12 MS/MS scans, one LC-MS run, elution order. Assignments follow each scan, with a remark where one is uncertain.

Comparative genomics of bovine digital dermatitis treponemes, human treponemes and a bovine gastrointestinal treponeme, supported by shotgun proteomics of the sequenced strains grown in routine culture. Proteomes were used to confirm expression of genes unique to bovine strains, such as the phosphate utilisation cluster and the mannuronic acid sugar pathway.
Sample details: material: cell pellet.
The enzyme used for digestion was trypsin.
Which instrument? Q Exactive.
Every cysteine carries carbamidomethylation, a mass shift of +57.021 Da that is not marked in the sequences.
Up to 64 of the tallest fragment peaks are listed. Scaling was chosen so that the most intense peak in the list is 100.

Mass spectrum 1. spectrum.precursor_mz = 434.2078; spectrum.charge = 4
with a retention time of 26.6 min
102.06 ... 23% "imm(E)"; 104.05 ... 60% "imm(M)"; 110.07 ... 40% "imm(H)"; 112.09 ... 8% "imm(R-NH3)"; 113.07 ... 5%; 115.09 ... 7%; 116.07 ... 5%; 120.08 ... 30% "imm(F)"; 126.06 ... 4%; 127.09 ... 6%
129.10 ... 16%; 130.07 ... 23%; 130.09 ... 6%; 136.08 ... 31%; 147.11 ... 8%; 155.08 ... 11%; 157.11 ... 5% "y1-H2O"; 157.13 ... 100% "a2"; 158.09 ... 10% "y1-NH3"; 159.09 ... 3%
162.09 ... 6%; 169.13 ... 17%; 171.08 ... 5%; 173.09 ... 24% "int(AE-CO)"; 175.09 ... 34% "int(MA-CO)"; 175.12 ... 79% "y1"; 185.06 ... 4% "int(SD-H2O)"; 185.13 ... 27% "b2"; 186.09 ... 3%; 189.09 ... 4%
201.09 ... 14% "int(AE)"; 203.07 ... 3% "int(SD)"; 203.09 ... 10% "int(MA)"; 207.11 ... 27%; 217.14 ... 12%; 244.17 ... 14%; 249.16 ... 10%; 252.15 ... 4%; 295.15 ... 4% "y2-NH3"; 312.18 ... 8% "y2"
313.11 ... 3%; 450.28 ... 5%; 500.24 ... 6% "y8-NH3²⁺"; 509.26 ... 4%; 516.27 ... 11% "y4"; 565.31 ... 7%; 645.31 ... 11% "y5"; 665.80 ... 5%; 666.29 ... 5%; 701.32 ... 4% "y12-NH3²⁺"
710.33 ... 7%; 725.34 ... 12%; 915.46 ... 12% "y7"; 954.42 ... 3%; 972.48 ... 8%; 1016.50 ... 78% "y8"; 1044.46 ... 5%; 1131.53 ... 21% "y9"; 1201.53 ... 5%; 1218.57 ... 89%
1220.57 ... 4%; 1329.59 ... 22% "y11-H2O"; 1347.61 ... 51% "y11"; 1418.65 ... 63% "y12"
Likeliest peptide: ALMAESDTNREGFHR (high)
Stretches of unproven order: A1-L2, E5-S6, N9-R10, G12-F13

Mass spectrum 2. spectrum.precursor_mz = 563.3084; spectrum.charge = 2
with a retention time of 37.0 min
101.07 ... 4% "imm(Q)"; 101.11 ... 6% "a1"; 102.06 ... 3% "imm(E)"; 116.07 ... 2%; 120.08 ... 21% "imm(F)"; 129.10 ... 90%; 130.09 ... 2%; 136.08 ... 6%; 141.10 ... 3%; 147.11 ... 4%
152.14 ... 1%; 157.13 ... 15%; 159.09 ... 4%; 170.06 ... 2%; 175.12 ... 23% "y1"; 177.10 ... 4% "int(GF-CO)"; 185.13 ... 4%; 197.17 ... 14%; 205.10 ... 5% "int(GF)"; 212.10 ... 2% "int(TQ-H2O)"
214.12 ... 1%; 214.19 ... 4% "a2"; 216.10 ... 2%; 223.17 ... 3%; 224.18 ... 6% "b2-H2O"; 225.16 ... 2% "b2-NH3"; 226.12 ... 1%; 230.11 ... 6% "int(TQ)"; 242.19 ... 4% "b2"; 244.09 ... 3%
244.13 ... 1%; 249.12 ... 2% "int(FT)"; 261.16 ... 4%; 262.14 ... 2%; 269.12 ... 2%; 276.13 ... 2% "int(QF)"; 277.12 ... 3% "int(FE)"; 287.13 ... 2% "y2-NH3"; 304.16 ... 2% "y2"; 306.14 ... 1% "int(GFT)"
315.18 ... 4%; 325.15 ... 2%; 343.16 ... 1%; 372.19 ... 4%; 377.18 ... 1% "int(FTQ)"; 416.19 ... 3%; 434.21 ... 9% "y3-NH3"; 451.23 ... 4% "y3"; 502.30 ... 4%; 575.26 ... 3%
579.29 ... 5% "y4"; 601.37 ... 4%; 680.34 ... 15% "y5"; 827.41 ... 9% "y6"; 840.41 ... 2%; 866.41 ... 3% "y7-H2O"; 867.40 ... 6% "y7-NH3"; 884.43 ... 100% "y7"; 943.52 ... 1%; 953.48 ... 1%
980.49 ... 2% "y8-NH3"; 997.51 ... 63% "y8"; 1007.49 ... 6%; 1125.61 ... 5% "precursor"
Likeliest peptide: KLGFTQFER (high)
Stretches of unproven order: none

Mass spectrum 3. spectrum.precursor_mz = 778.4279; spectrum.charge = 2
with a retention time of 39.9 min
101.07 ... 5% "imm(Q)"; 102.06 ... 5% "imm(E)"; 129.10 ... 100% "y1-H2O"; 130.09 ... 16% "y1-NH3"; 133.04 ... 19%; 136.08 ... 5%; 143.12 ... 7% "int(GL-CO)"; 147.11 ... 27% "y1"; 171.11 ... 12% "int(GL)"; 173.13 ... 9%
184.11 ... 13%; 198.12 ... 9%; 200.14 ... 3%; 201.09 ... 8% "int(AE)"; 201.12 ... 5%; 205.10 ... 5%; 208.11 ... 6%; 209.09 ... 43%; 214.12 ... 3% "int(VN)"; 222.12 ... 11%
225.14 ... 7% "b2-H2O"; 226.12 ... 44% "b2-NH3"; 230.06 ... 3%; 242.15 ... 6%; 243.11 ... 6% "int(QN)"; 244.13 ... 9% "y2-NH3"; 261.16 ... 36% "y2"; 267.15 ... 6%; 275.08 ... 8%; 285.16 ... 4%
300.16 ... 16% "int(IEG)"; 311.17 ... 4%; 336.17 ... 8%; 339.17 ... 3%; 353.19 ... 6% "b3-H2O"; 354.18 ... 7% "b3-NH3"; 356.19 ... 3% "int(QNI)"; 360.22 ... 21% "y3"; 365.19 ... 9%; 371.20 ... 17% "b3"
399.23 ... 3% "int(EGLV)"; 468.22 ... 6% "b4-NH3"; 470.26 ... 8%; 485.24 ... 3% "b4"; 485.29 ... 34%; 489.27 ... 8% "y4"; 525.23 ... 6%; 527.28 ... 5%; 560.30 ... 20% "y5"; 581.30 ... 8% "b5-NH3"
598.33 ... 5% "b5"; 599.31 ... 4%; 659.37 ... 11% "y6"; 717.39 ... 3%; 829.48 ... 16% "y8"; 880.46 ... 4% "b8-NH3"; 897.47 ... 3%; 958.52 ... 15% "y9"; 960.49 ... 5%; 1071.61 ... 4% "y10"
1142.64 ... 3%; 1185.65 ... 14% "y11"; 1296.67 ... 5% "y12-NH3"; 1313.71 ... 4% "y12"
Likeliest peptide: NKQNIEGLVAEVNK (high)
Stretches of unproven order: N1-K2, G7-L8

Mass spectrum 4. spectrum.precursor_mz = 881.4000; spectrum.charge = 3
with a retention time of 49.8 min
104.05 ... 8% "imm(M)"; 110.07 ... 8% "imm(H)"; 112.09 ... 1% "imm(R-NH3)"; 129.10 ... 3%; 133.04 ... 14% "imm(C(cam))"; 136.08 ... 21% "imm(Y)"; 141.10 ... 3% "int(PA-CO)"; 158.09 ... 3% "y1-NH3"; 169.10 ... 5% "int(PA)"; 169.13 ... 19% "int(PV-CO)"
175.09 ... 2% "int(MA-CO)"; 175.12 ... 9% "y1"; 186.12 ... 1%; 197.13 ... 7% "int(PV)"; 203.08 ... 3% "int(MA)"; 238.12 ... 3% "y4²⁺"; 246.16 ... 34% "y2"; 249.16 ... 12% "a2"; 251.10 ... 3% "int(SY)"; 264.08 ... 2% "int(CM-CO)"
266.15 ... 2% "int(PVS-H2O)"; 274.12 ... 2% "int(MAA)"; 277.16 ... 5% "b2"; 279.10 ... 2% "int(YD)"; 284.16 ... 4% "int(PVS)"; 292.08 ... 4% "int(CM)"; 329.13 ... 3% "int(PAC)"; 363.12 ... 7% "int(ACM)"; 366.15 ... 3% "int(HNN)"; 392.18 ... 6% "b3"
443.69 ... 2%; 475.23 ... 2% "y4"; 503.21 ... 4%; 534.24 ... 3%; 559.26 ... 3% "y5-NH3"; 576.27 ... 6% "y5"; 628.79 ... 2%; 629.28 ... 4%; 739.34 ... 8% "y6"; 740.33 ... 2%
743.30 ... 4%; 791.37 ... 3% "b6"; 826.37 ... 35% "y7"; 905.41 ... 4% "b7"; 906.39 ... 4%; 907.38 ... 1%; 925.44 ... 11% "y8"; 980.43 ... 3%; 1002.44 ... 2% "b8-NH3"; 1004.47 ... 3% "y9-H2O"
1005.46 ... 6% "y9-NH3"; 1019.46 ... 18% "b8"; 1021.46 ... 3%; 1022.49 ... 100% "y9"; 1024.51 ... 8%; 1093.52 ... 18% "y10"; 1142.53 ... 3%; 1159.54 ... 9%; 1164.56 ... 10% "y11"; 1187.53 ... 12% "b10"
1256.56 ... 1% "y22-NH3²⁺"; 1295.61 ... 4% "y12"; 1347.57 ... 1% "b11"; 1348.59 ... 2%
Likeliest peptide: LYDYVHNNPACMAAPVSYTNDAR (high)
Stretches of unproven order: L1-Y2, Y4-H6, P9-A10, N20-D21

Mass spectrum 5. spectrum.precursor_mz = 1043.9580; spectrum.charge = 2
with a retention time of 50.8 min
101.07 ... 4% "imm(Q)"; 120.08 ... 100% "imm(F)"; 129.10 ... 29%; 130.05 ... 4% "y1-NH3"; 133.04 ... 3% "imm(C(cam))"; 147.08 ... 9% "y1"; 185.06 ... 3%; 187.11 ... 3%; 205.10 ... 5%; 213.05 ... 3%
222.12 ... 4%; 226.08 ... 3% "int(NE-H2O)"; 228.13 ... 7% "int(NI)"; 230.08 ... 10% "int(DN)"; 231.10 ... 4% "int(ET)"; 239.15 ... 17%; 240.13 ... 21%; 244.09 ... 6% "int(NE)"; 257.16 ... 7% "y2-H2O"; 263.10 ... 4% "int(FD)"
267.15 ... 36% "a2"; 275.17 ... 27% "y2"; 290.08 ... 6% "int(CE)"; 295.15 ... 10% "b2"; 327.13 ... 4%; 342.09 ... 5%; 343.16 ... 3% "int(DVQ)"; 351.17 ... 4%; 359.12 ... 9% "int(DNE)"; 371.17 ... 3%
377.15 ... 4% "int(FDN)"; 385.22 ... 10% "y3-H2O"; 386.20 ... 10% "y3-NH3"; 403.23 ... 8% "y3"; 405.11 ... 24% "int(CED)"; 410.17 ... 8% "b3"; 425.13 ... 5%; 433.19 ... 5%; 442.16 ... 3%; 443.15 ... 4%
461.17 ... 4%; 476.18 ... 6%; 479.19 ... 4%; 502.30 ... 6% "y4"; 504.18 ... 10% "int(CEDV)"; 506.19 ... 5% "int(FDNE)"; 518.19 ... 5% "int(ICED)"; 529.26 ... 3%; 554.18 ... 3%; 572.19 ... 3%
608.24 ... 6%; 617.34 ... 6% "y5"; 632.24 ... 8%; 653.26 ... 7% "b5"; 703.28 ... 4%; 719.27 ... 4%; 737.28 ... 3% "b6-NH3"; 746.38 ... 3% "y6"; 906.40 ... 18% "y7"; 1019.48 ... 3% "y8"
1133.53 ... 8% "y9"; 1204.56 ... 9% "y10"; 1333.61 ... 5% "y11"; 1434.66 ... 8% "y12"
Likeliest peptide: FFDNETEANICEDVQKQ (high)
Stretches of unproven order: N4-E5

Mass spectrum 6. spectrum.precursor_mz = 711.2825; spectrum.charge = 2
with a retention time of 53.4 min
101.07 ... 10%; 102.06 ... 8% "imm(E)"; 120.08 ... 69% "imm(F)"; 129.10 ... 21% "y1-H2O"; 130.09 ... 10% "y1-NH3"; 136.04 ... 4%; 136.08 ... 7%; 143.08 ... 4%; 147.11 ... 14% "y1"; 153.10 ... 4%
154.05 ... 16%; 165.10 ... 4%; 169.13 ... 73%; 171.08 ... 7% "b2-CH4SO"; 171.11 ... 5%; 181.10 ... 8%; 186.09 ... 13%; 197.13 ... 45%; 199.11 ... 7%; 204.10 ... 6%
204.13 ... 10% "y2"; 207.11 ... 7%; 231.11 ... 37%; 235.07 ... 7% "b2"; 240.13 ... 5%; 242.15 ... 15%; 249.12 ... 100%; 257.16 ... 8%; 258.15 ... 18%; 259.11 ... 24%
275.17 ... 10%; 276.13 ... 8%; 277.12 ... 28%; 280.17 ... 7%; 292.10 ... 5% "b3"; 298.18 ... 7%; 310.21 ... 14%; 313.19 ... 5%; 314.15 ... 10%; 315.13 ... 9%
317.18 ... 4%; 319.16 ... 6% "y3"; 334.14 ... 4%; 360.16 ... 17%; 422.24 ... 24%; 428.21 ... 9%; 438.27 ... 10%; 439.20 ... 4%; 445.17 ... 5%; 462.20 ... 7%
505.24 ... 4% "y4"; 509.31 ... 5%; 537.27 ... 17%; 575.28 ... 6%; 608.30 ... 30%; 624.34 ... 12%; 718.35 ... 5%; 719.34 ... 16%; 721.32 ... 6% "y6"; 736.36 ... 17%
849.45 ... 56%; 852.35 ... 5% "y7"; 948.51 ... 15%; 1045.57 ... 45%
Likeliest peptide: SM(+15.99)GFMMSEWDGK (medium); SMGFM(+15.99)MSEWDGK (very low)
These differ only in where the modification sits.

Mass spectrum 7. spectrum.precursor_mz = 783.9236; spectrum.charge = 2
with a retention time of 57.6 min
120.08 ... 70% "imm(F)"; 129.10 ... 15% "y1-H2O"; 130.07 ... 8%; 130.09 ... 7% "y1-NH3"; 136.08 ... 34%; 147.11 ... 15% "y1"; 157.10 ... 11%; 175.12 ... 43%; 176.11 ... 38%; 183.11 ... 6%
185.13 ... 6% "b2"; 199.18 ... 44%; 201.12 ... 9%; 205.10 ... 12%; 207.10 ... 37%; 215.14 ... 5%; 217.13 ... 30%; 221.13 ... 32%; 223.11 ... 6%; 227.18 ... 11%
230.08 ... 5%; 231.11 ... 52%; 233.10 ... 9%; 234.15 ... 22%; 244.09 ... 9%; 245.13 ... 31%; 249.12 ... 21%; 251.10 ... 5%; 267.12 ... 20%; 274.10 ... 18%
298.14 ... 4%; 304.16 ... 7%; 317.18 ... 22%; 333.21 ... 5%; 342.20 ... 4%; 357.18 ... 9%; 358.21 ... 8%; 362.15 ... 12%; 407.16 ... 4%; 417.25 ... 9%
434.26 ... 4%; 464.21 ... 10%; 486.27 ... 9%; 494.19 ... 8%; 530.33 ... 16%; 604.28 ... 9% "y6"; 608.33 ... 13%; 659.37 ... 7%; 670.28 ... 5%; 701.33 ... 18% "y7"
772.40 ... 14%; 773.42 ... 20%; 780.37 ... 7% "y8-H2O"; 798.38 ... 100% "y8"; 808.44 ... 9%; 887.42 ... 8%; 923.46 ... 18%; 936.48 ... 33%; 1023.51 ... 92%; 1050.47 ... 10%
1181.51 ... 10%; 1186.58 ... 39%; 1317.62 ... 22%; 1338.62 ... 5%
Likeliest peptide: IAPFIGAVPPGPDMGK (fairly high)
Stretches of unproven order: I1-A2, P3-V8, G11-G15
Looks chimeric with: FTMYSYNEIIER/2 at m/z 783.37, with 175.12 = y1 | 249.12 = b2 | 304.16 = y2 | 417.25 = y3 | 530.33 = y4 | 659.37 = y5 | 773.42 = y6 | 936.48 = y7 | 1023.51 = y8 | 1186.58 = y9 | 1317.62 = y10

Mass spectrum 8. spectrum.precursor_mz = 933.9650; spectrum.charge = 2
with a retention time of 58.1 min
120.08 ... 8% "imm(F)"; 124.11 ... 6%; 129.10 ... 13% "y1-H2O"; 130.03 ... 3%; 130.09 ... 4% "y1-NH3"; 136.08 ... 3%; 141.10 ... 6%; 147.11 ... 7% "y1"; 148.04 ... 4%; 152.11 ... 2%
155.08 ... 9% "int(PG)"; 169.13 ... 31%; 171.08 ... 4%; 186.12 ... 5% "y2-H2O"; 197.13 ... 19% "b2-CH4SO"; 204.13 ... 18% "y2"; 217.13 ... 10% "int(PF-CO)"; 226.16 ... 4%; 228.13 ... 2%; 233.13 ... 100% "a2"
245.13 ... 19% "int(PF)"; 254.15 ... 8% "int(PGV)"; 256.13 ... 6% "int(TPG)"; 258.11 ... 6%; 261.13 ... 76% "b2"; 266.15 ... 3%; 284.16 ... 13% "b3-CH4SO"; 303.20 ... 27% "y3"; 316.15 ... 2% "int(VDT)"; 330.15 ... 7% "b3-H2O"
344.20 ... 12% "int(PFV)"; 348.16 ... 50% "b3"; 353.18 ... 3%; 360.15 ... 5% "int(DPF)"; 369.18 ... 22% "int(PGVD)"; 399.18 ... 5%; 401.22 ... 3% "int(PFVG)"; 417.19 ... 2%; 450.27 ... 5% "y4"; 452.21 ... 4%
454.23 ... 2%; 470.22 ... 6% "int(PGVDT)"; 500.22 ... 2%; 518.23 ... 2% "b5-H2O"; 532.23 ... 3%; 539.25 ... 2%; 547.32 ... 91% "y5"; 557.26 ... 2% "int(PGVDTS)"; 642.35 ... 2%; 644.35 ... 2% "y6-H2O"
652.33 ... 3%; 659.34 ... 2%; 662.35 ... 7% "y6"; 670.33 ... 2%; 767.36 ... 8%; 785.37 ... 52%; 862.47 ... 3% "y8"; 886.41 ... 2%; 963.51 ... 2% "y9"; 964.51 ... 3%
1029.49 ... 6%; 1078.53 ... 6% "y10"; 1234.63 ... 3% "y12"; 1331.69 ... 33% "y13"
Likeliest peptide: M(+15.99)ISSTPGVDTSLDPFVGK (high)
Stretches of unproven order: M1-I2, S4-T5, G7-V8, S11-L12

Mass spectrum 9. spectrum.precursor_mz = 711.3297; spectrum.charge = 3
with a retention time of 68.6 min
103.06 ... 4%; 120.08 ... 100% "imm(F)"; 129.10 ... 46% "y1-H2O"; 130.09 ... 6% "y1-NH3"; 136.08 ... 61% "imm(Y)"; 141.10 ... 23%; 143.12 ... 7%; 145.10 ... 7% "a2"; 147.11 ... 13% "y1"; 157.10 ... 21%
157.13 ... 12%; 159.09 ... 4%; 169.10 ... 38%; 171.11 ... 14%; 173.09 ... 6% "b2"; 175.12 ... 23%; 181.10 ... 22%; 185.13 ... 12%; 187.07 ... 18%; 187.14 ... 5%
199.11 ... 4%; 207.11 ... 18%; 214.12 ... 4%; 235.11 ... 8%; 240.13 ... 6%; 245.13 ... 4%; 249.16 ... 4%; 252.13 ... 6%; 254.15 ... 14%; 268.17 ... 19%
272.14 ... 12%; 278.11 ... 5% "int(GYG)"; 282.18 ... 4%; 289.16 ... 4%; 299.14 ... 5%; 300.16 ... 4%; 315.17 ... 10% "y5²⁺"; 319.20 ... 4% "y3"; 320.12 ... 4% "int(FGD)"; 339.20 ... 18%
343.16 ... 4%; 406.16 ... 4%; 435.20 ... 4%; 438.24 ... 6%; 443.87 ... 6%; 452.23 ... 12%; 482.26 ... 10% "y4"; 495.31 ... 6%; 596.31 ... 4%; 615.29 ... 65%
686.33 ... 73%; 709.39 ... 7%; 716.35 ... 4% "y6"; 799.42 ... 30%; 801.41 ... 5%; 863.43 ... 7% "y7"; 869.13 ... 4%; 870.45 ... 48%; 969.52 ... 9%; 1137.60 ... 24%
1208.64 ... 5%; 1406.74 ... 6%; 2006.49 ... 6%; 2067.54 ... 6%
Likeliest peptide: TADGYGGTFGDAGVFSFYATK (fairly high)
Stretches of unproven order: T1-A2, D3-V14, A19-T20
Looks chimeric with: GVGEIASIPTAPAVALAYYNR/3 at m/z 711.72, with 157.10 = b2 | 175.12 = y1 | 214.12 = b3 | 289.16 = y2 | 343.16 = b4 | 452.23 = y3 | 615.29 = y4 | 686.33 = y5 | 799.42 = y6 | 870.45 = y7 | 969.52 = y8 | 1137.60 = y10 | 1208.64 = y11 | 1406.74 = y13

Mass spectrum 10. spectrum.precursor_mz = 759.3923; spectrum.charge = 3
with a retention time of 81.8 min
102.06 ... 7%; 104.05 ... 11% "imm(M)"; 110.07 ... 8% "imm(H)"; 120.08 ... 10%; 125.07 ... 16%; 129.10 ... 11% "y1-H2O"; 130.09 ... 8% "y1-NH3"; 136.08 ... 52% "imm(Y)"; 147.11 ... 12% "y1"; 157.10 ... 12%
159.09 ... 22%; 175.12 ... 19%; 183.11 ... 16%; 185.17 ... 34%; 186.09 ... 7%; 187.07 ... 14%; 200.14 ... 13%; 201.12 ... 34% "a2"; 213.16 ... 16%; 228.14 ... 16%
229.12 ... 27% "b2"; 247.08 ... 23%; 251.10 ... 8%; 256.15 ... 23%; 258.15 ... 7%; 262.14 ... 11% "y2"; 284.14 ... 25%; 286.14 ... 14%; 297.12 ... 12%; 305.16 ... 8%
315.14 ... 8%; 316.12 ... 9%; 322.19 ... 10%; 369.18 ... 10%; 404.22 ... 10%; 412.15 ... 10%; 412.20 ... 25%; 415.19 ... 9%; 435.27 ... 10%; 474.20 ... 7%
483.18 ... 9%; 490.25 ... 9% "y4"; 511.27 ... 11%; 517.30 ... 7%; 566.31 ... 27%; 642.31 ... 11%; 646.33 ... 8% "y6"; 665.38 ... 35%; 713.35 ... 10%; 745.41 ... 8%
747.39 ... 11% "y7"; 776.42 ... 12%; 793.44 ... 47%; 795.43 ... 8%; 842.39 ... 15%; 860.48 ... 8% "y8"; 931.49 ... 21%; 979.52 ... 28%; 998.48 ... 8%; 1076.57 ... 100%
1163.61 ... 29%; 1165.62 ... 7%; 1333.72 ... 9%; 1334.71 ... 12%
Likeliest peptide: LDYGDSLLTHAMVLTGVDLDK (fairly high)
Stretches of unproven order: L1-D2, Y3-V13, G16-V17, D18-L19

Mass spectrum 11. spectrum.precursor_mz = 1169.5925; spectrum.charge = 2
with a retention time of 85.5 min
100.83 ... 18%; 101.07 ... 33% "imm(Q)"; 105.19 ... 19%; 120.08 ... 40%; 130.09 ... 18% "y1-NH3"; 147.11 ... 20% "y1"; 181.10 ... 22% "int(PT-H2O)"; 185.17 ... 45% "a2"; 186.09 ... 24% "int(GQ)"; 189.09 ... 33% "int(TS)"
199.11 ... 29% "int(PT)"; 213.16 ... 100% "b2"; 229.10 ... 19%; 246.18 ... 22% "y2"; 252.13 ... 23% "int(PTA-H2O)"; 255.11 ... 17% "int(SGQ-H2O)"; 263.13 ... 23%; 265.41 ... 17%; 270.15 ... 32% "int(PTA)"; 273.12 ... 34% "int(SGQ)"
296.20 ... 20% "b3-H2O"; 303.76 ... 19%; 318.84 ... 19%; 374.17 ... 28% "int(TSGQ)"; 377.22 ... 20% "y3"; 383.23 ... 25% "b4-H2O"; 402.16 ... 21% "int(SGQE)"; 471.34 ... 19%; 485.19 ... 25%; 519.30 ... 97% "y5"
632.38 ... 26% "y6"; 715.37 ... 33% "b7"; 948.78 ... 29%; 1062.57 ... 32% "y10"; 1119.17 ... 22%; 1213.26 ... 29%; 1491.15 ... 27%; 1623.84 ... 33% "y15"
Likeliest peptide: VLTSGQEPTAYEGMELIAAMVK (fairly high)
Stretches of unproven order: V1-L2, T3-E7, P8-E12, G13-L16

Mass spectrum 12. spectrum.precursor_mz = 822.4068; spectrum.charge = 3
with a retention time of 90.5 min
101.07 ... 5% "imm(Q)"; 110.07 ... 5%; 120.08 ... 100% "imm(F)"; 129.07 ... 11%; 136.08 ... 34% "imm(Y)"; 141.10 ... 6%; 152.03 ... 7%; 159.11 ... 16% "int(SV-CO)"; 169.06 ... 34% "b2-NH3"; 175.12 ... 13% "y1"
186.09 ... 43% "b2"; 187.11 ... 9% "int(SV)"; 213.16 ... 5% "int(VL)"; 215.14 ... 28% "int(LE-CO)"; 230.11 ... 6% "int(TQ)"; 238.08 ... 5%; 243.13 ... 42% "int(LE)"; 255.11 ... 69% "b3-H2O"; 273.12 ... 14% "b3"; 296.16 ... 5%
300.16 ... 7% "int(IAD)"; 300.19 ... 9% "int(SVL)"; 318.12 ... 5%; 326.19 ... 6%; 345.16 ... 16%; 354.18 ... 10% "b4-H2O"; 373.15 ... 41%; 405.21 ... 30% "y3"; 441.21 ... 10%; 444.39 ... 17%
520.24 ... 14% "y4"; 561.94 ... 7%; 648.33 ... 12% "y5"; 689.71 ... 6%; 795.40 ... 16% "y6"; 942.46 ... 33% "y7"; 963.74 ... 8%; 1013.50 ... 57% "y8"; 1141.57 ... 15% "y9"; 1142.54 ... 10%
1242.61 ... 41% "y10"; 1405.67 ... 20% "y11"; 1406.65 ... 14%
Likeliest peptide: GQSVLEIADFYTQAFFKDTER (high)
Stretches of unproven order: G1-Q2, V4-F10, T19-E20